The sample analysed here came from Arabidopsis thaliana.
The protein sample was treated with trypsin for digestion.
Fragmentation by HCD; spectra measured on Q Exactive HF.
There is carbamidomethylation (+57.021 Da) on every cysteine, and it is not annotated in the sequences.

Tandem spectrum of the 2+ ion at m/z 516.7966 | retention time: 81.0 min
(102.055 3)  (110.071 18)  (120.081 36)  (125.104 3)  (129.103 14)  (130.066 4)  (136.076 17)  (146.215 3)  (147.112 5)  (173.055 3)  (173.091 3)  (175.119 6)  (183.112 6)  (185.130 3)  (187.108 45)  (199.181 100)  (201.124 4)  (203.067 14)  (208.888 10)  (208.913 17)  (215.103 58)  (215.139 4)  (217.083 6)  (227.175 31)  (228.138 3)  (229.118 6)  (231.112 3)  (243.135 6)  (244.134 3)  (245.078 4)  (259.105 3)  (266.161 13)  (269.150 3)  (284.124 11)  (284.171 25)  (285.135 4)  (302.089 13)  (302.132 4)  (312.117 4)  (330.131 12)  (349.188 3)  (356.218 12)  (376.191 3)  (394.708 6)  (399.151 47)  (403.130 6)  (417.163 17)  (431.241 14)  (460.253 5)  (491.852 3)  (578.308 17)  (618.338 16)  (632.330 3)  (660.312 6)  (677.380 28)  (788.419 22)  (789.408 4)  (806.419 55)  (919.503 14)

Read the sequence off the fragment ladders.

The precursor's neutral mass is 1031.579 Da, given m/z 516.7966 and charge 2+.

y ions, from the C-terminus, starting at water plus a proton (19.018):
y1 147.112: +128.094 = K
y2 284.171: +137.059 = H
y3 431.241: +147.070 = F
y4 578.308: +147.067 = F
y5 677.380: +99.072 = V
y6 806.419: +129.039 = E
y7 919.503: +113.084 = L/I
Step from the final y ion to the whole peptide (MH+): 113.08 = L/I

b ladder, read from the N-terminal end, beginning with a proton (1.007):
b2 227.175: +226.168 = perhaps L/I + L/I
b3 356.218: +129.043 = E

Match = LLEVFFHK, mass (calc.) = 1031.580 Da. The masses do not tell L from I, so that choice is not read from the ladders.

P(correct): 99%
Fragment assignments:
ion	m/z
y1	147.112
y2	284.171
y3	431.241
y4	578.308
y5	677.380
y6	806.419
y7	919.503
y7^2	460.253
b2	227.175
b3	356.218
y1-H2O	129.103
y2-H2O	266.161
y6-H2O^2	394.708
a2	199.181
internal EV-CO	201.124
internal LE-CO	215.139
internal EV	229.118
internal LE	243.135
internal FH	285.135
Imm-E	102.055
Imm-H	110.071
Imm-F	120.081